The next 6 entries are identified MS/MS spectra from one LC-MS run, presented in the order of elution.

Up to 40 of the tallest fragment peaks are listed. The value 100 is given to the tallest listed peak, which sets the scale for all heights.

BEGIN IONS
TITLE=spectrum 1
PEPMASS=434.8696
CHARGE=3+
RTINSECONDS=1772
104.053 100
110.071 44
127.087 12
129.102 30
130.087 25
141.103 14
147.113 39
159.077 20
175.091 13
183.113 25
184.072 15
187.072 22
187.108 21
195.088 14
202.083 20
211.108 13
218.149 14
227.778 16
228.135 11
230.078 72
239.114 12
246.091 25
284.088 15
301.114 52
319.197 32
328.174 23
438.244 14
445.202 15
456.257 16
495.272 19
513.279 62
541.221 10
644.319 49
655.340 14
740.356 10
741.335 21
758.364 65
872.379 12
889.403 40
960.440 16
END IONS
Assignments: 147.113 [y1 +K], 218.149 [y2 +A], 319.197 [y3 +T], 456.257 [y4 +H], 513.279 [y5 +G], 644.319 [y6 +M], 758.364 [y7 +N], 889.403 [y8 +M], 445.202 [y8(2+)], 960.440 [y9 +A], 228.135 [b2 +IN], 129.102 [y1-H2O], 130.087 [y1-NH3], 438.244 [y4-H2O], 495.272 [y5-H2O], 740.356 [y7-H2O], 741.335 [y7-NH3], 872.379 [y8-NH3], 211.108 [b2-NH3], 159.077 [int(DA-CO)], 187.072 [int(DA)], 195.088 [int(GH)], 202.083 [int(ND-CO)], 230.078 [int(ND)], 239.114 [int(HT)], 246.091 [int(MN)], 301.114 [int(NDA)], 104.053 [imm(M)], 110.071 [imm(H)]
Plausible peptides:
- INDAMNMGHTAK (99%)
Intensity explained: 83%
Bonds covered: 10 of 11
Species: Mus musculus
Observed mass: 1301.587 Da

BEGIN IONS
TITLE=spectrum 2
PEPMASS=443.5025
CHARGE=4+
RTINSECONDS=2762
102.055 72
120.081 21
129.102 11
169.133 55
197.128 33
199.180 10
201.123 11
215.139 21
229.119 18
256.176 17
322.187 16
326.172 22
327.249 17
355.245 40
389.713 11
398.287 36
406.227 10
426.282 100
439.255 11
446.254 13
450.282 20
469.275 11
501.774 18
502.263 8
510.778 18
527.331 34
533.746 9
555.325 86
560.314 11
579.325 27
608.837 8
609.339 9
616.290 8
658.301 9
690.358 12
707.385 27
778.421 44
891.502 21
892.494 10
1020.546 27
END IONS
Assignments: 450.282 [y3 +FRK], 579.325 [y4 +E], 707.385 [y5 +Q], 778.421 [y6 +A], 389.713 [y6(2+)], 891.502 [y7 +L], 446.254 [y7(2+)], 1020.546 [y8 +E], 510.778 [y8(2+)], 560.314 [y9(2+) +V], 608.837 [y10(2+) +P], 406.227 [y10(3+)], 256.176 [b2 +RV], 355.245 [b3 +V], 426.282 [b4 +A], 555.325 [b5 +E], 129.102 [y1-H2O], 690.358 [y5-NH3], 501.774 [y8-H2O(2+)], 502.263 [y8-NH3(2+)], 120.081 [b2-NH3(2+)], 327.249 [a3], 398.287 [a4], 527.331 [a5], 169.133 [int(PV-CO)], 197.128 [int(PV)], 201.123 [int(VE-CO)], 229.119 [int(VE)], 326.172 [int(EPV)], 439.255 [int(PVEL)], 102.055 [imm(E)], 609.339 [y10(2+)+i]
Plausible peptides:
- RVVAEPVELAQEFRK (99%)
Intensity explained: 90%
Bonds covered: 11 of 14
Species: Mus musculus
Observed mass: 1769.981 Da

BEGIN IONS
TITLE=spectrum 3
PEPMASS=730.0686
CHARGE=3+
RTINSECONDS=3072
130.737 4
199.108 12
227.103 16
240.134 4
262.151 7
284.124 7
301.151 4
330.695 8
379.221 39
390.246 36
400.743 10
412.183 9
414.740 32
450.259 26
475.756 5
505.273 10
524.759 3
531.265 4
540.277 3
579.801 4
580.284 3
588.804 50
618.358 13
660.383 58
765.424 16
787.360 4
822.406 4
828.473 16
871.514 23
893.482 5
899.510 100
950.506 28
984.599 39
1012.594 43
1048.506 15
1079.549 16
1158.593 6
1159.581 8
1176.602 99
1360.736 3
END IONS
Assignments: 390.246 [y3 +SRK], 505.273 [y4 +D], 618.358 [y5 +I], 765.424 [y6 +F], 893.482 [y7 +Q], 950.506 [y8 +G], 475.756 [y8(2+)], 1079.549 [y9 +E], 540.277 [y9(2+)], 1176.602 [y10 +P], 588.804 [y10(2+)], 660.383 [b5], 330.695 [b5(2+)], 379.221 [b6(2+) +P], 828.473 [b7 +A], 414.740 [b7(2+)], 899.510 [b8 +A], 450.259 [b8(2+)], 1012.594 [b9 +I], 1158.593 [y10-H2O], 1159.581 [y10-NH3], 579.801 [y10-H2O(2+)], 871.514 [a8], 984.599 [a9], 199.108 [int(PE-CO)], 227.103 [int(PE)], 240.134 [int(PAA)], 284.124 [int(PEG)], 412.183 [int(PEGQ)]
Plausible peptides:
- YRILNPAAIPEGQFIDSRK (99%)
Intensity explained: 92%
Bonds covered: 12 of 18
Observed mass: 2187.184 Da

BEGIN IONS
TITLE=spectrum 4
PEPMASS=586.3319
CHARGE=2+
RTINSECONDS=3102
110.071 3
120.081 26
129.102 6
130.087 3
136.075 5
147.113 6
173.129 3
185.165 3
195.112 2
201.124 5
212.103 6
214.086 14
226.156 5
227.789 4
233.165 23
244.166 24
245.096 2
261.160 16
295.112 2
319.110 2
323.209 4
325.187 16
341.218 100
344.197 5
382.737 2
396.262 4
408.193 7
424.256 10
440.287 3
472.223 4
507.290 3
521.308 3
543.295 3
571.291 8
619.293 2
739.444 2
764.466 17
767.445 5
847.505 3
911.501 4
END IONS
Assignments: 147.113 [y1 +K], 244.166 [y2 +P], 341.218 [y3 +P], 440.287 [y4 +V], 764.466 [y7 +PNL], 382.737 [y7(2+)], 911.501 [y8 +M(ox)], 261.160 [b2 +LF], 408.193 [b3 +M(ox)], 619.293 [b5 +PN], 129.102 [y1-H2O], 130.087 [y1-NH3], 226.156 [y2-H2O], 323.209 [y3-H2O], 847.505 [y8-CH4SO], 344.197 [b3-CH4SO], 767.445 [b7-CH4SO], 233.165 [a2], 195.112 [int(PP)], 212.103 [int(PN)], 245.096 [int(M(ox)P)], 295.112 [int(FM(ox))], 325.187 [int(PNL)], 424.256 [int(PNLV)], 472.223 [int(M(ox)PNL)], 521.308 [int(PNLVP)], 120.081 [imm(F)]
Plausible peptides:
- LFM(ox)PNLVPPK (99%)
Intensity explained: 84%
Bonds covered: 7 of 9
Species: Mus musculus
Observed mass: 1170.649 Da

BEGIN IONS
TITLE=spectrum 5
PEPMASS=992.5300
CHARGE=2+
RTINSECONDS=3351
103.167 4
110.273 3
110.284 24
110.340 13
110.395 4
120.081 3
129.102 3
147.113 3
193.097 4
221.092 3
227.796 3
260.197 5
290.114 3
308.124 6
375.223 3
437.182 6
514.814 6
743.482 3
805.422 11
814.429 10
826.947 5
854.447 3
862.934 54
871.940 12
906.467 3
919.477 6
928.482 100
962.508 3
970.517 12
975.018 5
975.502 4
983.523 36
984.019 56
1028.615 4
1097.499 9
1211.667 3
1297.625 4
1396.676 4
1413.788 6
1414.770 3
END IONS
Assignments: 147.113 [y1 +K], 260.197 [y2 +I], 375.223 [y3 +D], 743.482 [y6 +IVR], 1028.615 [y8 +RE], 514.814 [y8(2+)], 221.092 [b2 +GY], 308.124 [b3 +S], 805.422 [b14(2+)], 862.934 [b15(2+) +D], 919.477 [b16(2+) +I], 129.102 [y1-H2O], 1211.667 [y10-NH3], 290.114 [b3-H2O], 437.182 [b4-H2O], 193.097 [a2], 983.523 [precursor-H2O(2+)], 984.019 [precursor-NH3(2+)], 120.081 [imm(F)]
Plausible peptides:
- GYSFVTTAEREIVRDIK (90%)
Intensity explained: 48%
Bonds covered: 7 of 16
Observed mass: 1983.045 Da

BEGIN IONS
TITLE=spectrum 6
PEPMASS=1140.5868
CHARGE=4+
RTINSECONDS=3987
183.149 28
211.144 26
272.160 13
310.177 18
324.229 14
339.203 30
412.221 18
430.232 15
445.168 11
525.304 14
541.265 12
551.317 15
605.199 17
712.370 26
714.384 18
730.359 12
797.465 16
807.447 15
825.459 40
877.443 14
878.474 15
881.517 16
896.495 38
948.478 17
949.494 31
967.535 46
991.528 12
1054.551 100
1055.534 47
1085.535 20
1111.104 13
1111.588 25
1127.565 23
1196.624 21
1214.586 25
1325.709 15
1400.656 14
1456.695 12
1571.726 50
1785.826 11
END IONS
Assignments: 310.177 [y2 +YK], 551.317 [y4 +LQ], 714.384 [y5 +Y], 877.443 [y6 +Y], 948.478 [y7 +A], 1085.535 [y8 +H], 1400.656 [y10 +WE], 949.494 [y15(2+)], 1054.551 [y17(2+) +PL], 1111.104 [y18(2+) +I], 1325.709 [y23(2+)], 712.370 [b6], 825.459 [b7 +I], 896.495 [b8 +A], 967.535 [b9 +A], 1127.565 [b10 +C(cam)], 1214.586 [b11 +S], 1456.695 [b13 +NQ], 1571.726 [b14 +D], 807.447 [b7-H2O], 878.474 [b8-H2O], 797.465 [a7], 183.149 [int(PL-CO)], 211.144 [int(PL)], 272.160 [int(TGL)], 324.229 [int(LIP)], 339.203 [int(PLQ)], 445.168 [int(SNQD)]
Plausible peptides:
- EQGRLQIAAC(cam)SNQDPLQGTTGLIPLLGIDVWEHAYYLQYK (90%)
Intensity explained: 76%
Bonds covered: 19 of 39
Species: Mus musculus
Observed mass: 4558.318 Da

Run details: The origin of the sample is Mus musculus. Sample conditions: strain: PWK/PhJ; material: heart. Digest: trypsin. Which instrument and fragmentation? Orbitrap Exploris 480 and HCD.